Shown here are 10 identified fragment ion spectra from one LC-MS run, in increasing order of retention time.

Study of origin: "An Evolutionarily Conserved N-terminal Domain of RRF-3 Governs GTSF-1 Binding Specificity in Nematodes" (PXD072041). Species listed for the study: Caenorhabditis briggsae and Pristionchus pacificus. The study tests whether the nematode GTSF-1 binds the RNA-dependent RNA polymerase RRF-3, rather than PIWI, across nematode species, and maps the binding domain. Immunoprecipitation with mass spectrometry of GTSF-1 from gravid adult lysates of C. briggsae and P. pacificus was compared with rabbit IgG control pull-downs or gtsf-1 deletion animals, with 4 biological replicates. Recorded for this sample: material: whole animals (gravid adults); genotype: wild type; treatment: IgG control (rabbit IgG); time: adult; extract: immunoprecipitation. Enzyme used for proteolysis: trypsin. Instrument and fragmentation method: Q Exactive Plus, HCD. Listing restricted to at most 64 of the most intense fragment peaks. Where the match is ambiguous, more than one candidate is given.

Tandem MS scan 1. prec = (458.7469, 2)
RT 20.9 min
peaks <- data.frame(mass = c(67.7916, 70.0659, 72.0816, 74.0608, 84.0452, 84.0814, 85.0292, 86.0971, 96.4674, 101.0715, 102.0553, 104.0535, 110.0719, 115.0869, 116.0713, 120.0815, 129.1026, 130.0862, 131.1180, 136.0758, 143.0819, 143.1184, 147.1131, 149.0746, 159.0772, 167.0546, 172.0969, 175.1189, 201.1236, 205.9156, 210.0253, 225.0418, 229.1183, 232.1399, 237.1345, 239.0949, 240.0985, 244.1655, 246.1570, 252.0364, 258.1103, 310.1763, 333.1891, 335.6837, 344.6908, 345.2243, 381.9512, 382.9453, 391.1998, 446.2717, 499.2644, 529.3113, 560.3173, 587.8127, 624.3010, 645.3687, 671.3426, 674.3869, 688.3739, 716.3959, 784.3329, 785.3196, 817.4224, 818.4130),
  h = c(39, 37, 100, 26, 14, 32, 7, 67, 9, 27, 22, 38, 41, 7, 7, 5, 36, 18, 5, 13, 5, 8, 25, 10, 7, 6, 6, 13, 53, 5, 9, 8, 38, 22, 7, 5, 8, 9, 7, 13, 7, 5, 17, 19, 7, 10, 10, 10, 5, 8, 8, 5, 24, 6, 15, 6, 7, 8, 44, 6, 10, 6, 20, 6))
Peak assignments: y1 = 175.1189 | y2 = 232.1399 | y3 = 345.2243 | y4 = 446.2717 | y5 = 560.3173 | y6 = 688.3739 | y6++ = 344.6908 | y7 = 817.4224 | b2 = 229.1183 | y6-NH3 = 671.3426 | y6-H2O++ = 335.6837 | a2 = 201.1236 | Imm-V = 72.0816 | Imm-T = 74.0608 | Imm-E-H2O = 84.0452 | Imm-L/I = 86.0971 | Imm-Q = 101.0715 | Imm-E = 102.0553
Putative IDs:
1. VEQNTLGR (0.99)
Calculated monoisotopic mass: 915.4774 Da; Precursor error: +2.0 ppm; Bonds covered: 7 of 7; Observed mass: 915.479 Da

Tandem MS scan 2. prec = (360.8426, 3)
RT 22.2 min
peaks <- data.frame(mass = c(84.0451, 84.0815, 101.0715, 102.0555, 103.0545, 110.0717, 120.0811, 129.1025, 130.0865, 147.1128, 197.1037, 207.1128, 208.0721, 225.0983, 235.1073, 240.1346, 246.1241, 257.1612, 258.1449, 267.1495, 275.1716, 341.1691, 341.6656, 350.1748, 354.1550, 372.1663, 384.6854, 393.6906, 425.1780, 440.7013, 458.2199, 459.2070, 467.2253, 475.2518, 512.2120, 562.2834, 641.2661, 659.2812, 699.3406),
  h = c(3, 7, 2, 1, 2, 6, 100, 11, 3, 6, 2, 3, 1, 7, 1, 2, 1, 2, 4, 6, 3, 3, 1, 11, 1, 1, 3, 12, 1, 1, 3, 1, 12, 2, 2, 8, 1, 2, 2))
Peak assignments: y1 = 147.1128 | y2 = 275.1716 | y4 = 475.2518 | y5 = 562.2834 | y6 = 699.3406 | y6++ = 350.1748 | y7++ = 393.6906 | y8++ = 467.2253 | y1-H2O = 129.1025 | y1-NH3 = 130.0865 | y2-H2O = 257.1612 | y2-NH3 = 258.1449 | y4-NH3 = 458.2199 | y6-H2O++ = 341.1691 | y6-NH3++ = 341.6656 | y7-H2O++ = 384.6854 | a2 = 267.1495 | SH-CO internal = 197.1037 | FS-CO internal = 207.1128 | SH internal = 225.0983 | FS internal = 235.1073 | FSH-H2O internal = 354.1550 | FSH internal = 372.1663 | HSAE internal = 425.1780 | Imm-E-H2O = 84.0451 | Imm-K-NH3 = 84.0815 | Imm-Q = 101.0715 | Imm-E = 102.0555 | Imm-H = 110.0717 | Imm-F = 120.0811
Putative IDs:
1. FFSHSAEQK (0.99)
Calculated monoisotopic mass: 1079.5036 Da; Precursor error: +2.2 ppm; Bonds covered: 7 of 8; Observed mass: 1079.506 Da

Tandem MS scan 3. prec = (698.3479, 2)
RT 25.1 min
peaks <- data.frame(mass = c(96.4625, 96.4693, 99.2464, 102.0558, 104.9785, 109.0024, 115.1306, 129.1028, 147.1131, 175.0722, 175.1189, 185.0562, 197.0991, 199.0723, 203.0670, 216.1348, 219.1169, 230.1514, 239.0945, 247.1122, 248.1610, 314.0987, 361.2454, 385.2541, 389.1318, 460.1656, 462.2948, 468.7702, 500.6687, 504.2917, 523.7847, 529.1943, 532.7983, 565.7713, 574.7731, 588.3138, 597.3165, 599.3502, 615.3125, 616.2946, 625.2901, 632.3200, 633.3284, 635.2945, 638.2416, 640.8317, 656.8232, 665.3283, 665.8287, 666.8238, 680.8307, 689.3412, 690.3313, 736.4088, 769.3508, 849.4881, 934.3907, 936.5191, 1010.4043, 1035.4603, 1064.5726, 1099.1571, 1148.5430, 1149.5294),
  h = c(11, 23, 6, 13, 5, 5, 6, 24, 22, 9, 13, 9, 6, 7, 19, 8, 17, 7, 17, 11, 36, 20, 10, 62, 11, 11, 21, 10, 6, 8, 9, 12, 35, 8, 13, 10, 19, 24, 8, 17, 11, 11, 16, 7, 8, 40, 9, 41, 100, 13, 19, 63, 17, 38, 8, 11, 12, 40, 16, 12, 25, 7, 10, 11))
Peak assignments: y1 = 147.1131 | y2 = 248.1610 | y3 = 361.2454 | y4 = 462.2948 | y5 = 599.3502 | y6 = 736.4088 | y7 = 849.4881 | y8 = 936.5191 | y8++ = 468.7702 | y9++ = 504.2917 | y10 = 1064.5726 | y10++ = 532.7983 | y11++ = 597.3165 | y12++ = 640.8317 | b2 = 203.0670 | b4 = 389.1318 | b5 = 460.1656 | b9 = 934.3907 | b10 = 1035.4603 | b11 = 1148.5430 | b11++ = 574.7731 | b12++ = 625.2901 | y1-H2O = 129.1028 | y2-H2O = 230.1514 | y10-H2O++ = 523.7847 | y11-H2O++ = 588.3138 | y12-NH3++ = 632.3200 | b2-H2O = 185.0562 | b3-H2O = 314.0987 | b6-H2O = 529.1943 | b11-H2O++ = 565.7713 | b12-H2O++ = 616.2946 | a2 = 175.0722 | prec-H2O++ = 689.3412 | Imm-E = 102.0558
Putative IDs:
1. DSEGASIHHTLTK (0.99)
Calculated monoisotopic mass: 1394.6790 Da; Precursor error: +1.6 ppm; Bonds covered: 12 of 12; Organism: Pristionchus pacificus; Observed mass: 1394.681 Da

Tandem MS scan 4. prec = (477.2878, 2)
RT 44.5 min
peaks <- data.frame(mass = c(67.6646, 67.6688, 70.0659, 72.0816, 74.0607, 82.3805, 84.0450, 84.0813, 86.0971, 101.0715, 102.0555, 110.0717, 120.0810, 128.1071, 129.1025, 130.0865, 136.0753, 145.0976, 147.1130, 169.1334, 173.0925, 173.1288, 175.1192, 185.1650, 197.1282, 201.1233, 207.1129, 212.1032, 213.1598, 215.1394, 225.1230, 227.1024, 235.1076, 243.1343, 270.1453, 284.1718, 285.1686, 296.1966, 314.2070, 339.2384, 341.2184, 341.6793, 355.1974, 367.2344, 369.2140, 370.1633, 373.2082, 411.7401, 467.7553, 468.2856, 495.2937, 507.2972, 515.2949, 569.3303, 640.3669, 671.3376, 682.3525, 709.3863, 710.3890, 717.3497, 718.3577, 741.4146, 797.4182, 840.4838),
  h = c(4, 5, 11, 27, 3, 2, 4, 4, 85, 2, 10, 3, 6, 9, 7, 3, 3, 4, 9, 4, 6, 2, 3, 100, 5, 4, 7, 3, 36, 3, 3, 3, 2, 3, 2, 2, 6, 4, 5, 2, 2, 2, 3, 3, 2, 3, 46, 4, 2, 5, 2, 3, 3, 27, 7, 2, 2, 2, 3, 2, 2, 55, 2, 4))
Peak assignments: y1 = 147.1130 | y3 = 373.2082 | y5 = 569.3303 | y5++ = 285.1686 | y6 = 640.3669 | y7 = 741.4146 | y8 = 840.4838 | b2 = 213.1598 | b3 = 314.2070 | y1-H2O = 129.1025 | y1-NH3 = 130.0865 | y3-H2O = 355.1974 | y8-H2O++ = 411.7401 | b3-H2O = 296.1966 | b4-H2O = 367.2344 | a2 = 185.1650 | prec-H2O++ = 468.2856 | TA-CO internal = 145.0976 | PV-CO internal = 169.1334 | TA internal = 173.0925 | VT-CO internal = 173.1288 | PV internal = 197.1282 | VT internal = 201.1233 | PE internal = 227.1024 | TAP internal = 270.1453 | VTAP internal = 369.2140 | Imm-P = 70.0659 | Imm-V = 72.0816 | Imm-T = 74.0607 | Imm-E-H2O = 84.0450 | Imm-K-NH3 = 84.0813 | Imm-L/I = 86.0971 | Imm-E = 102.0555
Putative IDs:
1. LVTAPVPEK (0.99)
Calculated monoisotopic mass: 952.5593 Da; Precursor error: +1.8 ppm; Bonds covered: 6 of 8; Organism: Pristionchus pacificus; Observed mass: 952.561 Da

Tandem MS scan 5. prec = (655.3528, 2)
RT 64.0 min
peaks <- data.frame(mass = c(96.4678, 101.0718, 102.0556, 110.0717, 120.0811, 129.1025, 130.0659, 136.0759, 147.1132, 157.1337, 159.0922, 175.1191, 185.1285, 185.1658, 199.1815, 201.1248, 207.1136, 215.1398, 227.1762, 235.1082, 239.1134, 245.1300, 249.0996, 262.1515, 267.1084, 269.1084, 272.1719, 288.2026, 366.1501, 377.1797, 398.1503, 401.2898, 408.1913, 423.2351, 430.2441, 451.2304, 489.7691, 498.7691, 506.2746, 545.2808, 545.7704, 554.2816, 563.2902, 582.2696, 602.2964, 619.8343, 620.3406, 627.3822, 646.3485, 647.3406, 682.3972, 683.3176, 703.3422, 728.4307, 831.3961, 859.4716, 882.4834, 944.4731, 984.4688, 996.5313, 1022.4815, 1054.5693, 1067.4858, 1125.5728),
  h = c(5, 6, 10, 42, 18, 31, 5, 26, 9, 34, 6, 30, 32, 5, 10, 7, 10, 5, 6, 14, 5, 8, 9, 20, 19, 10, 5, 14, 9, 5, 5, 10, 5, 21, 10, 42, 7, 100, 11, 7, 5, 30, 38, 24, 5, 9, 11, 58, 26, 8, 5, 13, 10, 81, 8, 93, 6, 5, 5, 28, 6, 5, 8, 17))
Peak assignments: y1 = 175.1191 | y2 = 288.2026 | y3 = 401.2898 | y5 = 627.3822 | y6 = 728.4307 | y7 = 859.4716 | y7++ = 430.2441 | y8 = 996.5313 | y8++ = 498.7691 | y9 = 1125.5728 | y9++ = 563.2902 | y10++ = 619.8343 | b2 = 185.1285 | b4 = 451.2304 | b5 = 582.2696 | b6 = 683.3176 | y9-H2O++ = 554.2816 | a2 = 157.1337 | a4 = 423.2351 | prec-H2O++ = 646.3485 | IL-CO internal = 199.1815 | IL internal = 227.1762 | EH-CO internal = 239.1134 | EH-H2O internal = 249.0996 | EH internal = 267.1084 | HM internal = 269.1084 | EHM internal = 398.1503 | Imm-E = 102.0556 | Imm-H = 110.0717 | y10++ isotope = 620.3406
Putative IDs:
1. ALEHMTPEILR (0.99)
Calculated monoisotopic mass: 1308.6860 Da; Precursor error: +3.8 ppm; Bonds covered: 9 of 10; Observed mass: 1308.691 Da

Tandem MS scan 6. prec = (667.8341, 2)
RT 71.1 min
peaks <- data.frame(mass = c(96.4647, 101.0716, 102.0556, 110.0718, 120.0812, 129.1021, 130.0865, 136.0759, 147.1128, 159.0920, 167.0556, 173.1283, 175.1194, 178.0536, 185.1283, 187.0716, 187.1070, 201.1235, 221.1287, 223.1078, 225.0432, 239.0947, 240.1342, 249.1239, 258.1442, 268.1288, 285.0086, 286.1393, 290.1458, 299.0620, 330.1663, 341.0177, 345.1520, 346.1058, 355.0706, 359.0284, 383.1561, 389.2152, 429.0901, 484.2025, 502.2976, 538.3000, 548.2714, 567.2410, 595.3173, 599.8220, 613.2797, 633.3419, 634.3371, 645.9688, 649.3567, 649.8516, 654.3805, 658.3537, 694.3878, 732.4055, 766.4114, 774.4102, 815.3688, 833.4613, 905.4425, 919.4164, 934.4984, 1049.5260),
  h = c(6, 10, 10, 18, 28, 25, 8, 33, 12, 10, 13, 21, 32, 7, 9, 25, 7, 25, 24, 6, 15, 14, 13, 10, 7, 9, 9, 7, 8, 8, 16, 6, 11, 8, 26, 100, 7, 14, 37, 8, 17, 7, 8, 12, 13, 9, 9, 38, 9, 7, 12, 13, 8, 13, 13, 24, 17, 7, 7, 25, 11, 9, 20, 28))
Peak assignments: y1 = 175.1194 | y2 = 290.1458 | y3 = 389.2152 | y4 = 502.2976 | y5 = 633.3419 | y6 = 732.4055 | y7 = 833.4613 | y8 = 934.4984 | y9 = 1049.5260 | b2 = 187.0716 | b3 = 286.1393 | b3-H2O = 268.1288 | b4-H2O = 383.1561 | b5-H2O = 484.2025 | b8-H2O = 815.3688 | a1 = 102.0556 | a3 = 258.1442
Putative IDs:
1. EGVDTTVMIVDR (0.99)
Calculated monoisotopic mass: 1333.6548 Da; Precursor error: -0.8 ppm; Bonds covered: 10 of 11; Organism: Pristionchus pacificus; Observed mass: 1333.654 Da

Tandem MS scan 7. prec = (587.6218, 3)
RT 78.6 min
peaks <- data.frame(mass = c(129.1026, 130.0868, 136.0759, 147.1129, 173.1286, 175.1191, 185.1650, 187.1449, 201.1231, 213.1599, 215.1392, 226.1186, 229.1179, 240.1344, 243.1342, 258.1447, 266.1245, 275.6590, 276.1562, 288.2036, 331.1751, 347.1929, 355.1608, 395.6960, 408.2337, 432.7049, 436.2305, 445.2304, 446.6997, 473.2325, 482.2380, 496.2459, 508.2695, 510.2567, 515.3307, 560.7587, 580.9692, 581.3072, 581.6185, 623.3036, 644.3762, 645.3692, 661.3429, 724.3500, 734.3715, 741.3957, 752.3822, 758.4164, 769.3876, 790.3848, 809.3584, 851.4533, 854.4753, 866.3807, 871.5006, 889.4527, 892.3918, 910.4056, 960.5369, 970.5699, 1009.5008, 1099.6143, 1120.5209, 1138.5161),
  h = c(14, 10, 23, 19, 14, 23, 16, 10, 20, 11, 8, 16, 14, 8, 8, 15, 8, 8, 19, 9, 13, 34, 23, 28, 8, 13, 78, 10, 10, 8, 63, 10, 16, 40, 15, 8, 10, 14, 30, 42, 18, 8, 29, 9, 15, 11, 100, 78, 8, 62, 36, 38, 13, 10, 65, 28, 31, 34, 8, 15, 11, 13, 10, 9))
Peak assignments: y1 = 147.1129 | y2 = 276.1562 | y3 = 347.1929 | y4 = 510.2567 | y6 = 752.3822 | y7 = 851.4533 | b4 = 508.2695 | b7 = 809.3584 | b8 = 910.4056 | b10 = 1138.5161 | y1-H2O = 129.1026 | y1-NH3 = 130.0868 | y2-H2O = 258.1447 | y6-H2O = 734.3715 | b8-H2O = 892.3918 | b8-H2O++ = 446.6997 | b10-H2O++ = 560.7587 | prec-H2O+++ = 581.6185 | Imm-Y = 136.0759
Putative IDs:
1. RFGFDEGTVELYAEK (0.99)
Calculated monoisotopic mass: 1759.8417 Da; Precursor error: +1.1 ppm; Bonds covered: 9 of 14; Organism: Pristionchus pacificus; Observed mass: 1759.844 Da

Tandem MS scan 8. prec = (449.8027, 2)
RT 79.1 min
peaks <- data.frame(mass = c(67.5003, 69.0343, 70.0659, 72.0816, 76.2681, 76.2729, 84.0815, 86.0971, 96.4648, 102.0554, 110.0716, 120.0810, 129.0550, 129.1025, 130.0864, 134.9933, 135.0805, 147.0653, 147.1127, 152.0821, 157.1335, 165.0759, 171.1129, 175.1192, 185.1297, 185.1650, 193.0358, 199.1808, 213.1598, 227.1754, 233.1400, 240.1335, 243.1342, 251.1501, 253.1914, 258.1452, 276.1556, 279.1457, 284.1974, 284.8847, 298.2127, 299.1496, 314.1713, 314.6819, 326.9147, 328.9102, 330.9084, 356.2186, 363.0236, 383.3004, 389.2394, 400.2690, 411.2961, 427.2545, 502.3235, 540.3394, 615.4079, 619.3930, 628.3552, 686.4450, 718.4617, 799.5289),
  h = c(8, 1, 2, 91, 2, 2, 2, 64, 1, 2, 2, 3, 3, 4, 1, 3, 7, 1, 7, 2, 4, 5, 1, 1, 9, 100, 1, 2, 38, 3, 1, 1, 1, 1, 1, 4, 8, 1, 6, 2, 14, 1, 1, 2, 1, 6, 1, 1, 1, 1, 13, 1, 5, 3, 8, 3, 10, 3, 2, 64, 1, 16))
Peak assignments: y1 = 147.1127 | y2 = 276.1556 | y3 = 389.2394 | y4 = 502.3235 | y5 = 615.4079 | y6 = 686.4450 | y7 = 799.5289 | y7++ = 400.2690 | b2 = 213.1598 | b3 = 284.1974 | y1-H2O = 129.1025 | y1-NH3 = 130.0864 | y2-H2O = 258.1452 | a2 = 185.1650 | LA-CO internal = 157.1335 | LA internal = 185.1297 | LI-CO internal = 199.1808 | LI internal = 227.1754 | LE internal = 243.1342 | LAL internal = 298.2127 | ILE internal = 356.2186 | LALI internal = 411.2961 | Imm-V = 72.0816 | Imm-K-NH3 = 84.0815 | Imm-L/I = 86.0971 | Imm-E = 102.0554
Putative IDs:
1. VLALILEK (0.99)
Calculated monoisotopic mass: 897.5899 Da; Precursor error: +1.0 ppm; Bonds covered: 7 of 7; Organism: Pristionchus pacificus; Observed mass: 897.591 Da

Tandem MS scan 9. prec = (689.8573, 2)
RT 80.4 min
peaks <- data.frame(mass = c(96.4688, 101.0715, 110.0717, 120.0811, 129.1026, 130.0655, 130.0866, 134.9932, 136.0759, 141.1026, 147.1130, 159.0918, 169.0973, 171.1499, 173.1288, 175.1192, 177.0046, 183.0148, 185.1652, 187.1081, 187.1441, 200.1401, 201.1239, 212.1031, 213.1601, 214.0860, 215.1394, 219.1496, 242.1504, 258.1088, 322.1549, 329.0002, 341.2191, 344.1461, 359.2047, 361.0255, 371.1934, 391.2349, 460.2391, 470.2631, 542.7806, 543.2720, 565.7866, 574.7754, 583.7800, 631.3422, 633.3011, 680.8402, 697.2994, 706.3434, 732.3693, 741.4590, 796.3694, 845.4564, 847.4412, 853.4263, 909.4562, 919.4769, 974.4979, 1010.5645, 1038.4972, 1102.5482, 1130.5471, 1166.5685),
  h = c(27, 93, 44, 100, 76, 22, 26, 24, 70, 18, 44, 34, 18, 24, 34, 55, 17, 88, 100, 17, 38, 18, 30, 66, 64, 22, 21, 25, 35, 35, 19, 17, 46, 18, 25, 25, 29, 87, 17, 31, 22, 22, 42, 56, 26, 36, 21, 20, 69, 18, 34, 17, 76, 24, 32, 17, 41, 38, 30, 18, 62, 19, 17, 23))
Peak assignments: y1 = 175.1192 | y2 = 322.1549 | y5 = 697.2994 | y6 = 796.3694 | y7 = 909.4562 | y8 = 1038.4972 | y9++ = 583.7800 | b2 = 213.1601 | b3 = 341.2191 | b4 = 470.2631 | y5-CH4SO = 633.3011 | y6-CH4SO = 732.3693 | y7-CH4SO = 845.4564 | y8-CH4SO = 974.4979 | y9-H2O++ = 574.7754 | a2 = 185.1652 | LQE internal = 371.1934 | Imm-Q = 101.0715
Putative IDs:
1. VLQELVM(ox)DIM(ox)R (0.99)
Calculated monoisotopic mass: 1377.6996 Da; Precursor error: +0.3 ppm; Bonds covered: 7 of 10; Organism: Pristionchus pacificus; Observed mass: 1377.700 Da

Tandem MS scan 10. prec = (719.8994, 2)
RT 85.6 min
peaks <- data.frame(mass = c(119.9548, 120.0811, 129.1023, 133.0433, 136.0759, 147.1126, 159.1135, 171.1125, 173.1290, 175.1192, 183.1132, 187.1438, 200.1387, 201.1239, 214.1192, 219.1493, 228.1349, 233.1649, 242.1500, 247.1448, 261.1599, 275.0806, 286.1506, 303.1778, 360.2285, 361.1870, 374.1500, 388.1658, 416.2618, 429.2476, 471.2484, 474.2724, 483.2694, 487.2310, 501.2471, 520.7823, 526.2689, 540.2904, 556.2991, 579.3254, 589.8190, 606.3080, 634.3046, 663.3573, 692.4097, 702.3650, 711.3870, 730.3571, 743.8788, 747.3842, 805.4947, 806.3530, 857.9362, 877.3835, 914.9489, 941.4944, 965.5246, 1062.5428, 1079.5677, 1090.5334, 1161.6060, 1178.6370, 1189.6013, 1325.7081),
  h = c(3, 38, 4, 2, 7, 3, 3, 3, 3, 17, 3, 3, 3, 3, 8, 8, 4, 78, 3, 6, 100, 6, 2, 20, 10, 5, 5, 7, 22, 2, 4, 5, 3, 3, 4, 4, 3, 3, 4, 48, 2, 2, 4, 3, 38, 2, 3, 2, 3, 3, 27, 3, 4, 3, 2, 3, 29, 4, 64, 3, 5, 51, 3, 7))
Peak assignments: y1 = 175.1192 | y2 = 303.1778 | y3 = 416.2618 | y4 = 579.3254 | y5 = 692.4097 | y6 = 805.4947 | y7 = 965.5246 | y7++ = 483.2694 | y8 = 1079.5677 | y8++ = 540.2904 | y9 = 1178.6370 | y9++ = 589.8190 | y10 = 1325.7081 | y10++ = 663.3573 | b2 = 261.1599 | b3 = 360.2285 | b4 = 474.2724 | b5 = 634.3046 | b6 = 747.3842 | y2-NH3 = 286.1506 | y8-NH3 = 1062.5428 | y9-NH3 = 1161.6060 | b6-NH3 = 730.3571 | a2 = 233.1649 | a5 = 606.3080 | prec-NH3++ = 711.3870 | VN internal = 214.1192 | FV-CO internal = 219.1493 | IQ internal = 242.1500 | FV internal = 247.1448 | NC(cam) internal = 275.0806 | FVN internal = 361.1870 | VNC(cam) internal = 374.1500 | NC(cam)L internal = 388.1658 | VNC(cam)L internal = 487.2310 | NC(cam)LL internal = 501.2471 | Imm-F = 120.0811 | Imm-C(cam) = 133.0433 | Imm-Y = 136.0759
Putative IDs:
1. IFVNC(cam)LLYIQR (0.99)
Calculated monoisotopic mass: 1437.7802 Da; Precursor error: +2.8 ppm; Bonds covered: 10 of 10; Organism: Pristionchus pacificus; Observed mass: 1437.784 Da